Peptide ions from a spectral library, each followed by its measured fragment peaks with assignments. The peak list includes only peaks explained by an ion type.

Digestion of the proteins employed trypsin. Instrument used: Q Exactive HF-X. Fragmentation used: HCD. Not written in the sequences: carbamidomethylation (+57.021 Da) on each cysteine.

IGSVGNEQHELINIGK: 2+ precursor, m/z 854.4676
129.10   20.7 <y1-18>
130.09   7.7 <y1-17>
147.11   19.7 <y1>
171.12   11.5 <b2>
186.13   15.1 <y2-18>
187.11   5.6 <y2-17>
200.14   7.1 <internal IN-28>
204.14   100.0 <y2>
228.14   10.9 <internal IN>
240.14   17.1 <b3-18>
258.15   24.9 <b3>
301.16   5.4 <internal GSVG>
317.22   40.1 <y3>
329.22   13.4 <a4>
339.21   12.0 <b4-18>
357.22   5.0 <b4>
396.23   5.2 <b5-18>
414.24   12.8 <b5>
431.27   70.8 <y4>
544.35   24.3 <y5>
582.79   9.3 <b11^2>
639.33   8.6 <b12^2>
640.30   4.7 <b7-17>
647.85   7.8 <y11^2>
657.44   16.4 <y6>
676.36   31.9 <y12^2>
687.35   5.9 <b13-18^2>
687.85   6.2 <b13-17^2>
696.36   25.3 <b13^2>
725.90   20.1 <y13^2>
752.90   7.5 <b14^2>
760.90   5.9 <y14-17^2>
769.41   27.7 <y14^2>
786.49   14.9 <y7>
789.42   7.8 <y15-17^2>
797.92   30.5 <y15^2>
845.46   22.9 <parent-18^2>
845.96   45.8 <parent-17^2>
922.45   11.4 <b9>
923.55   22.1 <y8>
1147.56   5.1 <b11-17>
1164.58   28.4 <b11>
1180.65   10.9 <y10>
1260.64   6.0 <b12-17>
1277.67   32.8 <b12>
1294.69   8.8 <y11>
1334.69   6.0 <y12-17>
1351.71   30.0 <y12>
1391.71   24.6 <b13>
1504.79   18.3 <b14>
Confidence in the match: 0.99

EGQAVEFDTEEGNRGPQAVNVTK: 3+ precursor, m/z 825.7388
101.07   18.4 <imm Q>
127.09   4.6 <internal GP-28>
129.10   6.4 <y1-18>
147.11   6.3 <y1>
155.08   4.3 <internal GP>
169.06   6.8 <b2-18>
171.11   4.3 <internal AV>
186.09   12.1 <internal GQ>
201.13   6.2 <internal VT>
229.12   5.9 <internal VE>
248.16   13.6 <y2>
257.13   5.1 <internal GQA>
297.12   60.6 <b3-18>
300.16   4.0 <internal AVE>
315.13   28.3 <b3>
347.23   3.7 <y3>
358.18   3.4 <a4>
368.16   48.3 <b4-18>
386.17   23.6 <b4>
457.25   5.6 <a5>
461.28   10.4 <y4>
467.23   11.8 <b5-18>
485.24   9.0 <b5>
560.35   3.5 <y5>
620.85   7.1 <y12^2>
685.37   8.2 <y13^2>
800.42   19.7 <y15^2>
857.93   22.4 <y16^2>
922.47   4.4 <y17-18^2>
931.47   52.3 <y17^2>
986.99   14.4 <y18-18^2>
995.99   100.0 <y18^2>
1045.52   50.4 <y19^2>
1081.04   32.1 <y20^2>
Confidence in the match: 0.99